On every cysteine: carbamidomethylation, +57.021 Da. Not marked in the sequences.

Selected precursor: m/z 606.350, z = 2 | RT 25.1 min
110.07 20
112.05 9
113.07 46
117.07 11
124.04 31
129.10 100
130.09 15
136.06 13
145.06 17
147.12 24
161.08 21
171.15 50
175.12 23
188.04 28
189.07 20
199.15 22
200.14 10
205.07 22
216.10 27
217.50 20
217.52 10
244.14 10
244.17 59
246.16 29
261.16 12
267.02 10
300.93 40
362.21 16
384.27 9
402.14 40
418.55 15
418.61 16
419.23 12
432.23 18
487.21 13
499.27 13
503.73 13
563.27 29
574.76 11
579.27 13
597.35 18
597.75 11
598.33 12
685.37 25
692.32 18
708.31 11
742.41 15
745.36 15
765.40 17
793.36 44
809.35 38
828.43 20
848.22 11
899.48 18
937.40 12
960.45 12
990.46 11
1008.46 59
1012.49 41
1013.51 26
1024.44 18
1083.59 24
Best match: KALASELHTNK (fairly confident)
Chemical formula: C52H90N16O17; Calculated monoisotopic mass: 1210.6670 Da; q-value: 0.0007
What each peak is: 110.07 -> H immonium | 129.10 -> y1-H2O | 130.09 -> y1-NH3 | 147.12 -> y1 | 200.14 -> b2 | 261.16 -> y2 | 362.21 -> y3 | 384.27 -> b4 | 499.27 -> y4 | 597.35 -> precursor-H2O++ | 828.43 -> y7 | 899.48 -> y8 | 1083.59 -> y10
Probable second peptide in the scan: GM[Oxidation]SQTEMQER/2 at m/z 606.76, with 175.12 -> y1 | 205.07 -> b2 | 432.23 -> y3 | 563.27 -> y4 | 692.32 -> y5 | 793.36 -> y6 | 1008.46 -> y8

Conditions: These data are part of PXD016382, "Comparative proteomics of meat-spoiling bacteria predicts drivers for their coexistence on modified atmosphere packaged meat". Sample details: material: bacterial cells; medium: meat simulation medium; time: exponential growth phase. Digest: trypsin. Fragment spectra were generated by HCD and measured on Q Exactive HF-X.